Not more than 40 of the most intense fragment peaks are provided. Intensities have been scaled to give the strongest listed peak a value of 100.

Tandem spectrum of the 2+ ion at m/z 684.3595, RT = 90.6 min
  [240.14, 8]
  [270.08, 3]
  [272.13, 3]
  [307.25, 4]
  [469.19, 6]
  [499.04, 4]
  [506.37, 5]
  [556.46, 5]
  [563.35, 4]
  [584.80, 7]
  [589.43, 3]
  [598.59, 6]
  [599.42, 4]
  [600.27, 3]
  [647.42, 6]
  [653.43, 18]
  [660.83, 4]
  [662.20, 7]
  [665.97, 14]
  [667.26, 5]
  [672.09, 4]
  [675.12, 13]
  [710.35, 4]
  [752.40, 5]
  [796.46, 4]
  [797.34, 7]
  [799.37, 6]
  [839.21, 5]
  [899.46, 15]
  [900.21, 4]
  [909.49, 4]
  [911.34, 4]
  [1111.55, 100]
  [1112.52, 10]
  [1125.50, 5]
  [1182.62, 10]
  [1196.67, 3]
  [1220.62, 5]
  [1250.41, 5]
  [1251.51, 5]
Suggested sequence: [Carbamidomethyl]-KAPDFVFYAPR
ID confidence: 0.80
Competing matches: K[Carbamidomethyl]APDFVFYAPR [0.05]
Neutral mass: 1366.704 Da
Peak identities (top candidate): 272.13 = y(2); 506.37 = y(4); 653.43 = y(5); 752.40 = y(6); 899.46 = y(7); 1111.55 = y(9); 556.46 = y(9)++; 1182.62 = y(10); 469.19 = b(4); 240.14 = b(2)-NH3; 675.12 = prec-H2O++; 1112.52 = y(9) M+1

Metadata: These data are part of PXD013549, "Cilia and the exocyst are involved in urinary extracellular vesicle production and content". The sample is from Canis lupus familiaris. The sample: strain: MDCK; material: extracellular vesicles from conditioned medium; medium: MEM with 5% exosome-depleted FBS; extract: ultracentrifugation pellet, tryptic digest. Protease used: trypsin. The mass spectrometer used for acquisition was LTQ Orbitrap Elite. Fragment masses are of low resolution, good to about 0.5 m/z.